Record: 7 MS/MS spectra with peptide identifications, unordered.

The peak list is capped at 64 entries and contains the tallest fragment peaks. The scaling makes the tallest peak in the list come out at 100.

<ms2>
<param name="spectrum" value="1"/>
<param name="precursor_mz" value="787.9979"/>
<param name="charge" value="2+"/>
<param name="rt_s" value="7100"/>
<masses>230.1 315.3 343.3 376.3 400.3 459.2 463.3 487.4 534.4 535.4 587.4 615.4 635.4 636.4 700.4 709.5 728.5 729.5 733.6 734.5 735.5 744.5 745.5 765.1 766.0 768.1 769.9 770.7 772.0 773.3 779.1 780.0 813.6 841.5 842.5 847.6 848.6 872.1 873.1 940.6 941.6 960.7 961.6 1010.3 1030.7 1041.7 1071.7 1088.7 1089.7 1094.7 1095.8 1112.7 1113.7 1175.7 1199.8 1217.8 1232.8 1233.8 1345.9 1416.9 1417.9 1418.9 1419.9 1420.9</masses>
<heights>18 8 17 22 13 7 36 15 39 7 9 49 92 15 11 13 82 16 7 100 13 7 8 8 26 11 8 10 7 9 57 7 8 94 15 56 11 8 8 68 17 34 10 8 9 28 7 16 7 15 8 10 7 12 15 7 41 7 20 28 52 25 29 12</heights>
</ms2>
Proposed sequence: (tmt)-LGSQLIVTASK(tmt) (prob. 99%)
Assigned peaks: 734.5 (y5); 841.5 (b6); 635.4 (y4); 728.5 (b5); 940.6 (b7); 779.1 (p-H2O^2); 847.6 (y6); 615.4 (b4); 1232.8 (y10); 534.4 (y3); 463.3 (y2); 960.7 (y7); 1041.7 (b8); 376.3 (y1); 941.6 (b7+i); 343.3 (b1); 1088.7 (y8); 729.5 (b5+i); 842.5 (b6+i); 1199.8 (b10); 636.4 (y4+i); 487.4 (b3); 1094.7 (b9-H2O); 735.5 (y5+i); 400.3 (b2); 1175.7 (y9); 848.6 (y6+i); 961.6 (y7+i); 1112.7 (b9); 587.4 (a4); 315.3 (a1); 813.6 (a6); 1233.8 (y10+i); 459.2 (a3); 1113.7 (b9+i); 1071.7 (y8-NH3); 1089.7 (y8+i); 535.4 (y3+i)

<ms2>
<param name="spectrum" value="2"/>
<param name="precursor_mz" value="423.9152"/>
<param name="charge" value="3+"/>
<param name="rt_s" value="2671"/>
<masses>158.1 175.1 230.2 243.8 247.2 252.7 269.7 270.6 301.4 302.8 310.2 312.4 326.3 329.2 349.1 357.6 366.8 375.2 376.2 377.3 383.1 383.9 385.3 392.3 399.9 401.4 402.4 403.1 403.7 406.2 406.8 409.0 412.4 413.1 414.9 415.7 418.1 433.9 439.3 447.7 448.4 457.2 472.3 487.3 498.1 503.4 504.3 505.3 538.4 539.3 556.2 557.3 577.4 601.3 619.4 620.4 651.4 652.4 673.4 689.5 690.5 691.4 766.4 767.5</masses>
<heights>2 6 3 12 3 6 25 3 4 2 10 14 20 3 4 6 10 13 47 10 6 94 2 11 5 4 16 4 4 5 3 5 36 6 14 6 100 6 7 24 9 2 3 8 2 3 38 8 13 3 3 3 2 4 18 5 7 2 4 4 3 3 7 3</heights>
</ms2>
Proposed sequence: (tmt)-HGNLDQK(tmt) (prob. 99%)
Assigned peaks: 418.1 (p-H2O^3); 383.9 (b5^2); 376.2 (y1); 504.3 (y2); 269.7 (b3^2); 447.7 (b6^2); 326.3 (b4^2); 619.4 (y3); 414.9 (y5-H2O^2); 538.4 (b3); 310.2 (y3^2); 377.3 (y1+i); 366.8 (y4^2); 505.3 (y2+i); 487.3 (y2-NH3); 651.4 (b4); 766.4 (b5); 620.4 (y3+i); 601.3 (y3-H2O); 767.5 (b5+i); 539.3 (b3+i); 652.4 (b4+i)

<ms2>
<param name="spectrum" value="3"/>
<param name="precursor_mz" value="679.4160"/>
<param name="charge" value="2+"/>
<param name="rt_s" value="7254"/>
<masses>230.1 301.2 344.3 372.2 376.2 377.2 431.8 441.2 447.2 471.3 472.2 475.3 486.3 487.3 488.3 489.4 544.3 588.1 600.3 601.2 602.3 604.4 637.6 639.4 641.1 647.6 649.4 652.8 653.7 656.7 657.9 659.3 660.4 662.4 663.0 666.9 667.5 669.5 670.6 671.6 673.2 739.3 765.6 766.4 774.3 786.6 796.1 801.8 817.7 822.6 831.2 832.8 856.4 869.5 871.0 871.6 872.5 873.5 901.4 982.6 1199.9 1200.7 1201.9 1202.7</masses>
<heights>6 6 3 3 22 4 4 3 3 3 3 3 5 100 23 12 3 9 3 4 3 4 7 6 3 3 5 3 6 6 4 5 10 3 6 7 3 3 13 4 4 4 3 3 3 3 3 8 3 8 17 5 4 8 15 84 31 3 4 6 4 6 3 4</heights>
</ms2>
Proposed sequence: (tmt)-AADPWVLK(tmt) (prob. 99%)
Assigned peaks: 487.3 (b3); 871.6 (y5); 872.5 (y5+i); 488.3 (b3+i); 376.2 (y1); 670.6 (p-H2O^2); 869.5 (b6); 982.6 (b7); 301.2 (b1); 377.2 (y1+i); 372.2 (b2); 344.3 (a2); 471.3 (y2-H2O)

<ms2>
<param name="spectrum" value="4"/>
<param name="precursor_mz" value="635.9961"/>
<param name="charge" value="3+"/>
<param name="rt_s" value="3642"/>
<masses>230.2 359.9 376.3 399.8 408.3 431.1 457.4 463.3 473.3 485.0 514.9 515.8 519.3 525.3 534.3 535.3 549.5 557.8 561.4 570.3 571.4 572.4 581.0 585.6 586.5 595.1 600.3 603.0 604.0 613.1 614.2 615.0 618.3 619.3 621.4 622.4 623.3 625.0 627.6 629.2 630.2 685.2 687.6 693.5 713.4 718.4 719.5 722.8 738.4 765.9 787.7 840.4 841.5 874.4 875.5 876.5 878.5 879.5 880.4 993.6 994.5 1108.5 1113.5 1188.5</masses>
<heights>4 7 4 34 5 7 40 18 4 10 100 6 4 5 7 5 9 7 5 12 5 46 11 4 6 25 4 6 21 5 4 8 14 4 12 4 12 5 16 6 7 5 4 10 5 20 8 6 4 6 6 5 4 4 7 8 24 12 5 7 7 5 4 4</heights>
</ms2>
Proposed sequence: (tmt)-RPISDDDC(cam)PSASK(tmt) (prob. 99%)
Assigned peaks: 514.9 (b7^2); 457.4 (b6^2); 399.8 (b5^2); 595.1 (b8^2); 878.5 (y6); 718.4 (y5); 463.3 (y2); 879.5 (y6+i); 621.4 (y4); 719.5 (y5+i); 993.6 (y7); 534.3 (y3); 765.9 (b12^2); 1108.5 (y8); 376.3 (y1); 622.4 (y4+i); 1188.5 (b8)

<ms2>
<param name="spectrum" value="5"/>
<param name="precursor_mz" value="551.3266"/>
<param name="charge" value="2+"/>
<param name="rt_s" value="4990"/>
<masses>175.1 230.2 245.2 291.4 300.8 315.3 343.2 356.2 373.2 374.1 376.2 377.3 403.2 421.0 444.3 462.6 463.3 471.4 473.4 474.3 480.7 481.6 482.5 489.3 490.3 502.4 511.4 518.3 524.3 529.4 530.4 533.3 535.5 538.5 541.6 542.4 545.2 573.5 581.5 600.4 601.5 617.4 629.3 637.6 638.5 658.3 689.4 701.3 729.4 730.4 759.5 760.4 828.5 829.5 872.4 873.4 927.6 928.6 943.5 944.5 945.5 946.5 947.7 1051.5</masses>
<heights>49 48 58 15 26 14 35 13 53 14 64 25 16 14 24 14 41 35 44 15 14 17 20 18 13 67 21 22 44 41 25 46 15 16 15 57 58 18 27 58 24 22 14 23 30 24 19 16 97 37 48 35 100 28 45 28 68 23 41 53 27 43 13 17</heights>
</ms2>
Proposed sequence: (tmt)-LQEEVVR (prob. 98%)
Assigned peaks: 828.5 (b5); 729.4 (b4); 927.6 (b6); 502.4 (y4); 600.4 (b3); 542.4 (p-H2O^2); 373.2 (y3); 175.1 (y1); 759.5 (y6); 730.4 (b4+i); 343.2 (b1); 471.4 (b2); 829.5 (b5+i); 601.5 (b3+i); 928.6 (b6+i); 374.1 (y3+i); 315.3 (a1)

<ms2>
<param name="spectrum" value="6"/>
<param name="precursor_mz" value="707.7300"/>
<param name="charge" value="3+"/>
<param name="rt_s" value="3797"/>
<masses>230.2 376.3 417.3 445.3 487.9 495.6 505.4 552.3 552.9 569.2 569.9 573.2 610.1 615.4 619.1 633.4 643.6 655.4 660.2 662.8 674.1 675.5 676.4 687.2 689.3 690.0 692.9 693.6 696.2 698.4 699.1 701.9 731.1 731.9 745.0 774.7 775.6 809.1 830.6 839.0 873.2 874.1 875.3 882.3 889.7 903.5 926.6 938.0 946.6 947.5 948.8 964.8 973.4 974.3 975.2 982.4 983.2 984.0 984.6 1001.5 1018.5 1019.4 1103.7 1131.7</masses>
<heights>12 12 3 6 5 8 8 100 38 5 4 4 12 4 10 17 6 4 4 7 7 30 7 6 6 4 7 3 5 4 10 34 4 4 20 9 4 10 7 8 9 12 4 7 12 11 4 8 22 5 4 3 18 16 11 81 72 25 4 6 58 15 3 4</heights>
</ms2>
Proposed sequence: (tmt)-NTQSNEDLK(tmt)QEK(tmt) (prob. 99%)
Assigned peaks: 552.3 (y5^2); 1018.5 (b7); 701.9 (p-H2O^3); 745.0 (b9^2); 633.4 (y3); 1019.4 (b7+i); 376.3 (y1); 610.1 (y6^2); 889.7 (y11^2); 903.5 (b6); 809.1 (b10^2); 839.0 (y10^2); 505.4 (y2); 445.3 (b2); 615.4 (y3-H2O); 573.2 (b3); 1131.7 (b8); 417.3 (a2); 1103.7 (y5)

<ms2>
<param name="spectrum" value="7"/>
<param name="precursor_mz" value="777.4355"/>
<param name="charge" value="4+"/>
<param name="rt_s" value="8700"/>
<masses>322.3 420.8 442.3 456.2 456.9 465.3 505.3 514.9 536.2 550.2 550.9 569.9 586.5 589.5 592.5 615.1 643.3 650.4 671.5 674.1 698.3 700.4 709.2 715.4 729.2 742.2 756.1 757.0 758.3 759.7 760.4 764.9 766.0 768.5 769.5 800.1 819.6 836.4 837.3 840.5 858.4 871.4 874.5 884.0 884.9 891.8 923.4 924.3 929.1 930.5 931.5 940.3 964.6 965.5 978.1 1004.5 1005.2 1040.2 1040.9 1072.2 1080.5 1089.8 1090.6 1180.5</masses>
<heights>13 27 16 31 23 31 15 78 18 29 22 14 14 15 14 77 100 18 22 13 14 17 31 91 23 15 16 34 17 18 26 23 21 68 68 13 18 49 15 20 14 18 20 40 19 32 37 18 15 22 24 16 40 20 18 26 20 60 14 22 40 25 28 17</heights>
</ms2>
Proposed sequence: (tmt)-LVPFATAVAELDLK(tmt)DTQDANTIFR (prob. 99%)
Assigned peaks: 1040.2 (y16^2); 836.4 (y7); 964.6 (y8); 1004.5 (y15^2); 1089.8 (y17^2); 729.2 (b12^2); 1072.2 (b16^2); 965.5 (y8+i); 840.5 (b6-H2O); 650.4 (y5); 536.2 (y4); 1180.5 (y10); 940.3 (y14^2); 442.3 (b2); 589.5 (y13^3); 837.3 (y7+i); 858.4 (b6); 322.3 (y2)

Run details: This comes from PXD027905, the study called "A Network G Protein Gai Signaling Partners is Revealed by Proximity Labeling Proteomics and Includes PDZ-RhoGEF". Taxonomy: Homo sapiens. Proteins were proteolysed with trypsin. Note that the data were acquired on Orbitrap Fusion with CID fragmentation. The fragment scans are low resolution (about ±0.5 m/z).